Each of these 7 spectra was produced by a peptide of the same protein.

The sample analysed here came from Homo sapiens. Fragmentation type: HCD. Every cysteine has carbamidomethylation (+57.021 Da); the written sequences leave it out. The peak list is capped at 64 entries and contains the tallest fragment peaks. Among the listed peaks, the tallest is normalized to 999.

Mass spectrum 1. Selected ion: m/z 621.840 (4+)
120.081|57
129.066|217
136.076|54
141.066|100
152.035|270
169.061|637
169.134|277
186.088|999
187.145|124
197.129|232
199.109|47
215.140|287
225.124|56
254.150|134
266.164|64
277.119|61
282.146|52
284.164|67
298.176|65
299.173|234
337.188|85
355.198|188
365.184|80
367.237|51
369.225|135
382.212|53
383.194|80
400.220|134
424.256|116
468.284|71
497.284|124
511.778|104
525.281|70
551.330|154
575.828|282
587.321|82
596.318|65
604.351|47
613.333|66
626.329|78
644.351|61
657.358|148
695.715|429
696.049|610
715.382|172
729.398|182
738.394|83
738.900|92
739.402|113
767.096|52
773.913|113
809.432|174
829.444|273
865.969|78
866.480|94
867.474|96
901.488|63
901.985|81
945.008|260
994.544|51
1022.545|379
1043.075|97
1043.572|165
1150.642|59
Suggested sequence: GQLTPVSALAASTHKPWLEQPPR (confidence 99%)
Explained peaks: 169.06 is b2-NH3; 169.13 is internal PV-CO; 186.09 is b2; 187.15 is internal LT-CO; 197.13 is internal PV; 199.11 is internal TP; 215.14 is internal LT; 266.16 is internal HK; 282.15 is b3-NH3; 298.18 is internal TPV; 299.17 is b3; 355.20 is internal PVSA; 369.23 is y3; 382.21 is b4-H2O; 383.19 is b4-NH3; 400.22 is b4; 468.28 is internal PVSAL; 497.28 is y4; 511.78 is y8^2+; 575.83 is y9^2+; 626.33 is y5; 644.35 is y10^2+; 695.72 is y19^3+; 696.05 is y19^3+ 13C; 729.40 is y20^3+; 738.39 is y12^2+; 738.90 is y12^2+ 13C; 739.40 is y12^2+ 13C2; 767.10 is y21^3+; 773.91 is y13^2+; 809.43 is y14^2+; 865.97 is y15^2+; 901.49 is y16^2+; 901.99 is y16^2+ 13C; 945.01 is y17^2+; 994.54 is b19^2+; 1022.55 is y8; 1043.08 is y19^2+; 1043.57 is y19^2+ 13C; 1150.64 is y9

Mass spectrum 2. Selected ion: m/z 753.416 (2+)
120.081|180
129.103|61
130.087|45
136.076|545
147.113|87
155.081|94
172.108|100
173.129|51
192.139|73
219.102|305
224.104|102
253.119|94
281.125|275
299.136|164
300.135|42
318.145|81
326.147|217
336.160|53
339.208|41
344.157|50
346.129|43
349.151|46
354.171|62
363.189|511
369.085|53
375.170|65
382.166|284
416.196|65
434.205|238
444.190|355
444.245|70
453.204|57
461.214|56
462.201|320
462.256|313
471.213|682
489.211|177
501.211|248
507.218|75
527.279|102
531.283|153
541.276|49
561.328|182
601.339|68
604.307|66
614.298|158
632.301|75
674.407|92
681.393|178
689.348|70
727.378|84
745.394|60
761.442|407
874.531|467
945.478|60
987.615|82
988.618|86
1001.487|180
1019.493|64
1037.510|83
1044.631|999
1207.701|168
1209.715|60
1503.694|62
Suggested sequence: SGPGYGILSLVVSEK (confidence 99%)
Explained peaks: 129.10 is y1-H2O; 130.09 is y1-NH3; 136.08 is Imm-Y; 147.11 is y1; 155.08 is internal GP; 224.10 is b3-H2O; 281.13 is b4-H2O; 299.14 is b4; 318.15 is internal PGY; 363.19 is y3; 375.17 is internal GPGY; 434.21 is a5; 444.19 is b5-H2O; 444.25 is y4-H2O; 462.20 is b5; 462.26 is y4; 501.21 is b6-H2O; 561.33 is y5; 601.34 is internal PGYGIL; 604.31 is a7; 614.30 is b7-H2O; 632.30 is b7; 674.41 is y6; 681.39 is y13^2+; 727.38 is b8-H2O; 745.39 is b8; 761.44 is y7; 874.53 is y8; 987.62 is y9; 988.62 is y9 13C; 1044.63 is y10; 1207.70 is y11

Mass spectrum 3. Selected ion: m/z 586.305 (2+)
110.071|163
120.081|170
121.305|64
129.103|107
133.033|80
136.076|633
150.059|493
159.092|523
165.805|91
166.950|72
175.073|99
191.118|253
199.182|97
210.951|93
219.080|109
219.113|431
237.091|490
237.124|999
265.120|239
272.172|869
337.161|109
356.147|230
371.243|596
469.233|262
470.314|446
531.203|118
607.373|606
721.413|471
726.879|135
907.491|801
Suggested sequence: TYWNHVVPR (confidence 99%)
Explained peaks: 110.07 is Imm-H; 136.08 is Imm-Y; 159.09 is Imm-W; 237.12 is a2; 265.12 is b2; 272.17 is y2; 371.24 is y3; 470.31 is y4; 607.37 is y5; 721.41 is y6; 907.49 is y7

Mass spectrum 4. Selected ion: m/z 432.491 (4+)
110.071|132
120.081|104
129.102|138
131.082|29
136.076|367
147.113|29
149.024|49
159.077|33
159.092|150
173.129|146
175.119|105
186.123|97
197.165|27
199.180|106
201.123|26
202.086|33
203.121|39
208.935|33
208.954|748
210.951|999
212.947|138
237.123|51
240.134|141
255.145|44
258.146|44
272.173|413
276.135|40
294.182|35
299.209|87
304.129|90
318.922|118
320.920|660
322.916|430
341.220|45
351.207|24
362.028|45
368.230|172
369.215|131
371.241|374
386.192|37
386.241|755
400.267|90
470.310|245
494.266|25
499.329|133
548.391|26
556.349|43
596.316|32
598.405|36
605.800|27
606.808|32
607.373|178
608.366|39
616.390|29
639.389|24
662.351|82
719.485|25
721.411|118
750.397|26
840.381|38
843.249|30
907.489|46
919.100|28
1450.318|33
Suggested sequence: KGSLIGTYWNHVVPR (confidence 98%)
Explained peaks: 110.07 is Imm-H; 131.08 is internal GT-CO; 136.08 is Imm-Y; 159.08 is internal GT; 159.09 is Imm-W; 173.13 is internal SL-CO; 175.12 is y1; 186.12 is b2; 201.12 is internal SL; 240.13 is internal GSL-H2O; 255.15 is b3-H2O; 258.15 is internal GSL; 272.17 is y2; 368.23 is b4-H2O; 369.22 is b4-NH3; 371.24 is y3; 386.24 is b4; 470.31 is y4; 499.33 is b5; 556.35 is b6; 607.37 is y5; 639.39 is b7-H2O; 662.35 is y11-H2O^2+; 721.41 is y6; 907.49 is y7

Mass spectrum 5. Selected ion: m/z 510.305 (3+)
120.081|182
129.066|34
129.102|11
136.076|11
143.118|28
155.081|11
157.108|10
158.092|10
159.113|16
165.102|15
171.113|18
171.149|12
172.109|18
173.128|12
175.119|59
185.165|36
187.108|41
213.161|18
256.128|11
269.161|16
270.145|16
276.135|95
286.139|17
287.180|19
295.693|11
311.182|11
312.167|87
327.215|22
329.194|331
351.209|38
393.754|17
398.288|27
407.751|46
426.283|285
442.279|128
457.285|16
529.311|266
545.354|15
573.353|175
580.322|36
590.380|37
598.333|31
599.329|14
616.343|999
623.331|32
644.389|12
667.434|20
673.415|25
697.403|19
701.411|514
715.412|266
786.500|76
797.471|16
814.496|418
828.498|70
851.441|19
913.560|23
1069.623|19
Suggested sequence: RVAVFQLVSSLPGR (confidence 99%)
Explained peaks: 120.08 is Imm-F; 143.12 is internal VA-CO; 155.08 is internal PG; 157.11 is y1-H2O; 158.09 is y1-NH3; 159.11 is internal VS-CO; 165.10 is y3^2+; 171.11 is internal VA; 175.12 is y1; 185.17 is internal LV-CO; 187.11 is internal VS; 213.16 is internal LV; 276.14 is internal FQ; 287.18 is b5^2+; 311.18 is y3-H2O; 312.17 is y3-NH3; 327.22 is b3; 329.19 is y3; 351.21 is b6^2+; 398.29 is a4; 407.75 is b7^2+; 426.28 is b4; 442.28 is y4; 457.29 is b8^2+; 529.31 is y5; 545.35 is a5; 573.35 is b5; 598.33 is y6-H2O; 616.34 is y6; 673.42 is a6; 697.40 is y7-H2O; 701.41 is b6; 715.41 is y7; 786.50 is a7; 797.47 is b7-NH3; 814.50 is b7; 828.50 is y8; 913.56 is b8; 1069.62 is b10-H2O

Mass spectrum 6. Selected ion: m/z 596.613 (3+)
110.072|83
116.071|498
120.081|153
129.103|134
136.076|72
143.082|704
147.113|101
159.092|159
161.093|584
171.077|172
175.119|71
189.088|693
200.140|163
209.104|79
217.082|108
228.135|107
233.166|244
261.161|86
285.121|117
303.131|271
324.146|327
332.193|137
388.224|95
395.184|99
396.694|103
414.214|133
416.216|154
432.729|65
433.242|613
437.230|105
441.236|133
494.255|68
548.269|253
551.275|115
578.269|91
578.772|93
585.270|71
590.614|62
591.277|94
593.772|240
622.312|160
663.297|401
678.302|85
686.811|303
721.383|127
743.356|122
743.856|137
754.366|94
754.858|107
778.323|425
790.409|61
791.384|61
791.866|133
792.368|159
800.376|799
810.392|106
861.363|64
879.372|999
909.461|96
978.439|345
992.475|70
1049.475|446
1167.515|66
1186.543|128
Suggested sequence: STNLWHAVTDDDTGQK (confidence 99%)
Explained peaks: 110.07 is Imm-H; 129.10 is y1-H2O; 147.11 is y1; 159.09 is Imm-W; 161.09 is a2; 171.08 is b2-H2O; 189.09 is b2; 200.14 is internal NL-CO; 209.10 is internal HA; 217.08 is internal TD; 228.14 is internal NL; 285.12 is b3-H2O; 303.13 is b3; 324.15 is internal WH; 332.19 is y3; 395.18 is internal WHA; 396.69 is b7-H2O^2+; 414.21 is internal NLW; 416.22 is b4; 433.24 is y4; 437.23 is internal LWH; 494.26 is internal WHAV; 548.27 is y5; 551.28 is internal NLWH; 585.27 is b5-NH3; 590.61 is prec-H2O^3+; 593.77 is y11^2+; 663.30 is y6; 678.30 is b12^2+; 686.81 is y12^2+; 743.36 is y13^2+; 743.86 is y13^2+ 13C; 778.32 is y7; 791.87 is y14-NH3^2+; 792.37 is y14-NH3^2+ 13C; 800.38 is y14^2+; 810.39 is b7; 861.36 is y8-H2O; 879.37 is y8; 909.46 is b8; 978.44 is y9; 1049.48 is y10; 1186.54 is y11

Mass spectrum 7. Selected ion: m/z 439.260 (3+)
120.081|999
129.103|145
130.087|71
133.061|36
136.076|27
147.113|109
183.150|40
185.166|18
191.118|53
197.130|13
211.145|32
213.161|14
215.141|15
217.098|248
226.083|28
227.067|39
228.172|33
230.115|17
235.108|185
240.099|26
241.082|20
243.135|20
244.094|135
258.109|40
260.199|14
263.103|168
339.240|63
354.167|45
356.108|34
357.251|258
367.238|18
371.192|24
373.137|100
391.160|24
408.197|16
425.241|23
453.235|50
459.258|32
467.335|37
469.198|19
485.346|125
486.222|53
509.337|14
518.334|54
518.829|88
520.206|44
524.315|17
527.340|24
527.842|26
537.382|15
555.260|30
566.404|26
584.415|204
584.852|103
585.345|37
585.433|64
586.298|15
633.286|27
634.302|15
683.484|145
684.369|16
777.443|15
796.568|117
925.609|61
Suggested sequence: FDQELVVKPIK (confidence 99%)
Explained peaks: 120.08 is Imm-F; 129.10 is y1-H2O; 130.09 is y1-NH3; 147.11 is y1; 183.15 is internal PI-CO; 185.17 is internal LV-CO; 211.15 is internal PI; 213.16 is internal LV; 215.14 is internal EL-CO; 228.17 is internal VK; 230.12 is internal QE-CO; 235.11 is a2; 240.10 is internal QE-H2O; 243.14 is internal EL; 244.09 is internal DQ; 258.11 is internal QE; 260.20 is y2; 263.10 is b2; 339.24 is y3-H2O; 357.25 is y3; 371.19 is internal QEL; 373.14 is internal DQE; 391.16 is b3; 467.34 is y4-H2O; 485.35 is y4; 486.22 is internal DQEL; 518.33 is y9-H2O^2+; 518.83 is y9-NH3^2+; 520.21 is b4; 527.34 is y9^2+; 527.84 is y9^2+ 13C; 584.42 is y5; 584.85 is y10^2+; 633.29 is b5; 683.48 is y6; 796.57 is y7; 925.61 is y8

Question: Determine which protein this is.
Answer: Tectonin beta-propeller repeat-containing protein 2 (TECPR2, O15040).

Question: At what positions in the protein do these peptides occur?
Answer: RVAVFQLVSSLPGR (100-113), FDQELVVKPIK (452-462), STNLWHAVTDDDTGQK (694-709), GQLTPVSALAASTHKPWLEQPPR (723-745), SGPGYGILSLVVSEK (807-821), KGSLIGTYWNHVVPR (1101-1115), TYWNHVVPR (1107-1115).

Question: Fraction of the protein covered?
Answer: The coverage comes to 94 of 1411 residues, or 7%.